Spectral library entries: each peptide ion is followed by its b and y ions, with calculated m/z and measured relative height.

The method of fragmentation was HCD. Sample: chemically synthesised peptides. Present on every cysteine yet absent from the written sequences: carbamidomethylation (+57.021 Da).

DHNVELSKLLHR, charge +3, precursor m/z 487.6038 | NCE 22
175.119	17% = y1
253.093	42% = b2
269.677	9% = y4++
312.178	8% = y2
333.724	7% = y5++
367.136	8% = b3
377.240	7% = y6++
425.262	24% = y3
433.782	18% = y7++
462.233	8% = b8++
466.204	6% = b4
498.303	9% = y8++
518.775	15% = b9++
538.346	32% = y4
547.838	10% = y9++
595.247	18% = b5
604.859	100% = y10++
643.846	16% = b11++
708.331	13% = b6
753.473	4% = y6
795.363	9% = b7
923.458	6% = b8

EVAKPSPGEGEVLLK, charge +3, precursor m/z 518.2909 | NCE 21
147.113	12% = y1
229.118	10% = b2
236.678	1% = y4++
260.197	11% = y2
300.155	1% = b3
301.200	1% = y5++
329.710	13% = y6++
355.198	1% = b7++
373.281	12% = y3
383.708	1% = b8++
394.232	7% = y7++
428.250	1% = b4
448.230	2% = b9++
471.269	79% = y9++
472.349	17% = y4
514.785	3% = y10++
541.262	1% = b11++
563.311	100% = y11++
590.796	1% = b12++
601.392	9% = y5
612.335	3% = b6
627.359	21% = y12++
647.338	1% = b13++
658.413	73% = y6
662.877	68% = y13++
703.880	1% = b14++
712.411	2% = y14++
766.409	1% = b8
787.456	15% = y7
844.477	22% = y8
895.452	1% = b9
941.530	5% = y9
1028.562	1% = y10
1125.615	2% = y11

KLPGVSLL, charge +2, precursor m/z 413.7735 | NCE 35
132.102	100% = y1
198.634	1% = b4++
242.186	15% = b2
245.186	25% = y2
291.684	3% = b6++
332.218	3% = y3
339.239	6% = b3
348.226	1% = b7++
396.261	12% = b4
431.286	1% = y4
488.308	1% = y5
495.329	13% = b5
582.361	26% = b6
585.361	11% = y6
695.445	9% = b7
698.445	1% = y7